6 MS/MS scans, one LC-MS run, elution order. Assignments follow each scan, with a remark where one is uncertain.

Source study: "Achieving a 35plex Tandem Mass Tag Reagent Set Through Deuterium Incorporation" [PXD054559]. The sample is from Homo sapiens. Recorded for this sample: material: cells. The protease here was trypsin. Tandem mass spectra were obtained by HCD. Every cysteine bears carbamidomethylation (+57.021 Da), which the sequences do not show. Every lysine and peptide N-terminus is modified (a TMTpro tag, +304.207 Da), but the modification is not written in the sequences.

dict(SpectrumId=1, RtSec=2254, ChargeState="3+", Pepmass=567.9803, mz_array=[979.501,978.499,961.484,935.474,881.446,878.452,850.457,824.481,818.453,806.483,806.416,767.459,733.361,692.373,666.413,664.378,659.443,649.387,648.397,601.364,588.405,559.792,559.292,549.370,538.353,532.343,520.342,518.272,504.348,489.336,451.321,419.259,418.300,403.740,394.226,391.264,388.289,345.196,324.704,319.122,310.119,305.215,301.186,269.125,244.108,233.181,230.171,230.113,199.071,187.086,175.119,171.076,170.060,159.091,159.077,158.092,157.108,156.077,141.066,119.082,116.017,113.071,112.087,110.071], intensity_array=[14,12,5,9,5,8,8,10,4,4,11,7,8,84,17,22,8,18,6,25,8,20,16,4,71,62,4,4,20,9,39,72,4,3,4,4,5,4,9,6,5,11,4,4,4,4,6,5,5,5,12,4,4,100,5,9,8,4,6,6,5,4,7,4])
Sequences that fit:
#1 NICWGTQSK, 0.99
Formula: C62[13C]14H122N16[15N]4O21S
Calculated mass: 1700.9165 Da
Peak assignments: int GT-H2O = 141.066; int GT = 159.077; imm(W) = 159.091; int TQ = 230.113; int WG = 244.108; tag ion = 305.215; y3-H2O(2+) = 324.704; a1 = 391.264; y5-H2O(2+) = 403.740; b1 = 419.259; y1 = 451.321; a2 = 504.348; y2-H2O = 520.342; b2 = 532.343; y2 = 538.353; y3-H2O = 648.397; y3-NH3 = 649.387; a3 = 664.378; y3 = 666.413; b3 = 692.373; y4 = 767.459; y5 = 824.481; a4 = 850.457; b4 = 878.452; b5 = 935.474

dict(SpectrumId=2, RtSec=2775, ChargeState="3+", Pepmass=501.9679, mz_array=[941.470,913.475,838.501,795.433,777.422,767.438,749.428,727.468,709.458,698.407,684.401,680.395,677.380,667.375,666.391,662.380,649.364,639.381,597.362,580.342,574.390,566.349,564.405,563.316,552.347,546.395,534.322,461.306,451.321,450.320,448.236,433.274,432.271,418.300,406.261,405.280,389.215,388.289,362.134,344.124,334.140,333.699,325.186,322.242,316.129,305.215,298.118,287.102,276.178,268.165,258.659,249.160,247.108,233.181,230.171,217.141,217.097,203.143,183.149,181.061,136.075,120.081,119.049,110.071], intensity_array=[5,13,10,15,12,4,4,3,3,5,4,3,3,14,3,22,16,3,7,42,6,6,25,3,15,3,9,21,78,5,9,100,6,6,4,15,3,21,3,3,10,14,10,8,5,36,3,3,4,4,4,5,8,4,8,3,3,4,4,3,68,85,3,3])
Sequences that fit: no peptide assigned

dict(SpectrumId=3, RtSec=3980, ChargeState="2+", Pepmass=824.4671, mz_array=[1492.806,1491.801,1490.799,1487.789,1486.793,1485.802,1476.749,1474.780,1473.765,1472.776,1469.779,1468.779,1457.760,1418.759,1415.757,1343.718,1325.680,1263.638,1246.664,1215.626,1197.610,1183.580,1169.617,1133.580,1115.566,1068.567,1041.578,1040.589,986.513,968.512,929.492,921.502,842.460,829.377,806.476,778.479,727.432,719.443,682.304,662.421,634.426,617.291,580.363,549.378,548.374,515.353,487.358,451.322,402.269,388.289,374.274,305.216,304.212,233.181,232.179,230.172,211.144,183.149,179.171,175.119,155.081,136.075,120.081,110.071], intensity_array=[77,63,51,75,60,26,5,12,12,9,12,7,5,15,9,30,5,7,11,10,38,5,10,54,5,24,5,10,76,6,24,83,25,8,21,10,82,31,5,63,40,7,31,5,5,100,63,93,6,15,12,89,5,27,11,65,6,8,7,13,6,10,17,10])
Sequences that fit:
#1 PLFGSDFEK, 0.99
Formula: C65[13C]14H120N12[15N]4O21
Calculated mass: 1646.9165 Da
Peak assignments: imm(F) = 120.081; tag ion = 305.216; a1 = 374.274; b1 = 402.269; y1 = 451.322; a2 = 487.358; b2 = 515.353; y2 = 580.363; a3 = 634.426; b3 = 662.421; b4 = 719.443; y3 = 727.432; a5 = 778.479; b5 = 806.476; y4 = 842.460; b6 = 921.502; y5 = 929.492; y6 = 986.513; b7 = 1068.567; y7-H2O = 1115.566; y7 = 1133.580; a8 = 1169.617; b8 = 1197.610; y8 = 1246.664

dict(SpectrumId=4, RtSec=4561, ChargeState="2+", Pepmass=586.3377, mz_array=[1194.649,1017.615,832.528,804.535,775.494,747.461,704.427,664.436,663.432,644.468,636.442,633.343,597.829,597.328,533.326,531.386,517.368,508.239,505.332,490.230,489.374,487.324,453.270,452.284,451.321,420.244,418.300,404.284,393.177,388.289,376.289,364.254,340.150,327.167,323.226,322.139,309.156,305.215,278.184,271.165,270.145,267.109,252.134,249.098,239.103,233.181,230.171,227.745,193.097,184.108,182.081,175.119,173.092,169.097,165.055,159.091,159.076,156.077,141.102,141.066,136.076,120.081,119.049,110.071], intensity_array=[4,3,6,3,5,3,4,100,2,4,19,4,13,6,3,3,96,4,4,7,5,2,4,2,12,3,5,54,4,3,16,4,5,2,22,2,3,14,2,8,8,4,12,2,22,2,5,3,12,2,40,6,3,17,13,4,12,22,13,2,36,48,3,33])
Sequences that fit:
#1 VLFPATGY, 0.99
Formula: C51[13C]7H87N9[15N]2O14
Calculated mass: 1170.6610 Da
Specificity: one end was not made by the enzyme
Peak assignments: imm(F) = 120.081; imm(Y) = 136.076; int TG-H2O = 141.066; int PA-CO = 141.102; int TG = 159.076; int PA = 169.097; int AT = 173.092; y1 = 182.081; y2 = 239.103; int PAT-H2O = 252.134; int PAT = 270.145; tag ion = 305.215; y3-H2O = 322.139; int PATG = 327.167; y3 = 340.150; a1 = 376.289; y4-H2O = 393.177; b1 = 404.284; a2 = 489.374; y5-H2O = 490.230; y5 = 508.239; b2 = 517.368; a3 = 636.442; b3 = 664.436; a5 = 804.535; b5 = 832.528

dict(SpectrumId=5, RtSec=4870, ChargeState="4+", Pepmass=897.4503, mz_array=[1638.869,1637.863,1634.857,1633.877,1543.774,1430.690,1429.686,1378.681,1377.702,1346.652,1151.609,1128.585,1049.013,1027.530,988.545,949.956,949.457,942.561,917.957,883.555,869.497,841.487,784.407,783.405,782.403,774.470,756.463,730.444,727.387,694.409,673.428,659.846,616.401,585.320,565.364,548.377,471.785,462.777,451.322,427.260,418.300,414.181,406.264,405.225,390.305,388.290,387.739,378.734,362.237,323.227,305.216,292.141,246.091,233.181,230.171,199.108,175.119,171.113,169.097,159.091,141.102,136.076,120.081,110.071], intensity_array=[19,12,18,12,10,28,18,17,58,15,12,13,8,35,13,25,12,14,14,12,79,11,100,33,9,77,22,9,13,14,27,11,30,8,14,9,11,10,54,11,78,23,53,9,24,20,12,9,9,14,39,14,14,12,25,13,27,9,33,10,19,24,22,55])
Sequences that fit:
#1 TPIGTPAMNMATPTPGHIM(ox)SMTPEQLQAWR selected as M+1, 0.80
Peak assignments: imm(H) = 110.071; imm(W) = 159.091; y1 = 175.119; int PGH = 292.141; tag ion = 305.216; int PGHI = 405.225; b1 = 406.264; int PAMN = 414.181; b3 = 616.401; b4 = 673.428; b5-H2O = 756.463; b5 = 774.470; y6-NH3 = 784.407; b7 = 942.561; y16(2+) = 949.457; y16(2+)+i = 949.956; y8 = 1027.530; y9 = 1128.585; y11 = 1346.652; y12-CH4SO = 1429.686; y12-CH4SO+i = 1430.690

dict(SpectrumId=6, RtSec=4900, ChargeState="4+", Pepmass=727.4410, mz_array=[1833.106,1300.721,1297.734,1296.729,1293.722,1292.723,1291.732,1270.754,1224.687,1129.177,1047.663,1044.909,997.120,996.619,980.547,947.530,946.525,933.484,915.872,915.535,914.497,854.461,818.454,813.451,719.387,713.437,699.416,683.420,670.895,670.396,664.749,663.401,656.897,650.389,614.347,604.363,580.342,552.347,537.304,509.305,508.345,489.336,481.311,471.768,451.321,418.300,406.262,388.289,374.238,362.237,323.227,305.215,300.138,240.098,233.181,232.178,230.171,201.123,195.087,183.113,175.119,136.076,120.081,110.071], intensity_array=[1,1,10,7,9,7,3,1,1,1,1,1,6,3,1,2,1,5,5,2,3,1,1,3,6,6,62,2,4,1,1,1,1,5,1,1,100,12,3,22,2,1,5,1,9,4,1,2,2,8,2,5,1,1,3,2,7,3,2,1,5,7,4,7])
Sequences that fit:
#1 TMLYTPQEMKQIIKIR selected as M+1, 0.70
Peak assignments: imm(Y) = 136.076; y1 = 175.119; tag ion = 305.215; b1 = 406.262; a2 = 509.305; b2 = 537.304; b3 = 650.389; y11(3+) = 664.749; b4 = 813.451; b5 = 914.497; y11(2+) = 996.619; y11(2+)+i = 997.120